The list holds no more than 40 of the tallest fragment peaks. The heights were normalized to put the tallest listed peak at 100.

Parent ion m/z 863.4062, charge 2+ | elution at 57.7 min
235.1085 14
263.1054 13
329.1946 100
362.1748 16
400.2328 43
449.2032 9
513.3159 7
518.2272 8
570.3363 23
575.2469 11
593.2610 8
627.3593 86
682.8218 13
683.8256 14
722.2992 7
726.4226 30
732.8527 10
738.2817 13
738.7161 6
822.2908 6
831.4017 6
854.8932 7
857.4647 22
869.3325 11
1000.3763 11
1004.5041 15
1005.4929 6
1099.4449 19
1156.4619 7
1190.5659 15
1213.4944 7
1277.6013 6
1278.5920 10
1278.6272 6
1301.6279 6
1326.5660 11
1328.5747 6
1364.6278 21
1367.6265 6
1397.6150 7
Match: [Formyl]-SYVSSGEMMVGGLAPGR
Match confidence: weak, 45%
Alternative assignments: SYVSS[Formyl]GEMMVGGLAPGR (very weak, 15%); SYVS[Formyl]SGEMMVGGLAPGR (very weak, 15%); S[Formyl]YVSSGEMMVGGLAPGR (very weak, 10%)
The peaks do not settle the modification site.
Protein's organism: Homo sapiens
Precursor neutral mass: 1724.798 Da
Identified fragments, assuming the first: y3 at 329.1946 | y4 at 400.2328 | y5 at 513.3159 | y6 at 570.3363 | y7 at 627.3593 | y8 at 726.4226 | b7 at 738.2817 | precursor-NH3 2+ at 854.8932 | y9 at 857.4647 | b8 at 869.3325 | b9 at 1000.3763 | b10 at 1099.4449 | b11 at 1156.4619 | b12 at 1213.4944 | b13 at 1326.5660 | b14 at 1397.6150

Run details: Species: Homo sapiens. Sample conditions: material: cerebral cortex; clinical group: Alzheimer disease; extract: sarkosyl-insoluble fraction. Enzymatic digestion was performed using trypsin. Note that the instrument was timsTOF Pro.